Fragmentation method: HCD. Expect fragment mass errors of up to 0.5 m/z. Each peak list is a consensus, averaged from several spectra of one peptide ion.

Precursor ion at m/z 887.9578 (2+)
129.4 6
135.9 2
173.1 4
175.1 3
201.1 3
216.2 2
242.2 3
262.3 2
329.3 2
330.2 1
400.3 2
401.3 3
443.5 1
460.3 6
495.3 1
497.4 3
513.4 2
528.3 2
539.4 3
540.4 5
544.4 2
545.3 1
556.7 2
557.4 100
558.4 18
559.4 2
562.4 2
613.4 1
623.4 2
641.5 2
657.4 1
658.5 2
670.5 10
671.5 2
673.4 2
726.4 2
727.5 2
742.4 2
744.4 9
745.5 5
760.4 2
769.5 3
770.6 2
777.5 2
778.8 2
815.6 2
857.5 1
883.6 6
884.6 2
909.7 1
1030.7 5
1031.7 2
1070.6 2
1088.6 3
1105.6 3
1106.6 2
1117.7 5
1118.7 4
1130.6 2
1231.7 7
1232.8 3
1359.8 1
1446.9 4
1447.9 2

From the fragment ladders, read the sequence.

A neutral mass of 1773.901 Da follows from the precursor at m/z 887.9578 with charge 2+.

Starting from water plus a proton (19.018), the y series reads from the C-terminus:
y1 175.1: +156.1 = R
y2 262.3: +87.2 = S
y4 460.3: +198.0 = a gap that fits P + T, or V + V (order open)
y5 557.4: +97.1 = P
y6 670.5: +113.1 = L/I
y7 769.5: +99.0 = V
y8 883.6: +114.1 = N
y9 1030.7: +147.1 = F
y10 1117.7: +87.0 = S
y11 1231.7: +114.0 = N
y13 1446.9: +215.2 = a gap that fits K/Q + S, or N + T (order open)
Delta mass, final y ion to intact peptide (MH+): 328.0 = residues left unassigned

Series: b; read from: N-terminus; start: a proton (1.007):
b2 201.1: +200.1 = a gap that fits A + E, or C + P, or L/I + S, or T + V (order open)
b3 329.3: +128.2 = K/Q
b ion 1105.6: +776.3 = residues left unassigned

What the steps support is [gap 200.1](K/Q)[gap 215.2]NSFNVLP[gap 198.0]SR; they leave the rest open. Any L could be I.

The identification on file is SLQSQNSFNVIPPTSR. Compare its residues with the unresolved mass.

200.1 = SL (calculated 200.116)
215.2 = SQ (calculated 215.091)
198.0 = PT (calculated 198.100)
Its calculated mass is 1773.901 Da, and the precursor gives 1773.901.

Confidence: 0.99
Marked peaks:
173.1,a2
175.1,y1
201.1,b2
262.3,y2
329.3,b3
460.3,y4
539.4,y5-H2O
540.4,y5-NH3
557.4,y5
558.4,y5 13C
670.5,y6
671.5,y6 13C
727.5,b7-H2O
769.5,y7
770.6,y7 13C
883.6,y8
884.6,y8 13C
1030.7,y9
1031.7,y9 13C
1088.6,b10-NH3
1105.6,b10
1106.6,b10 13C
1117.7,y10
1118.7,y10 13C
1231.7,y11
1232.8,y11 13C
1446.9,y13
1447.9,y13 13C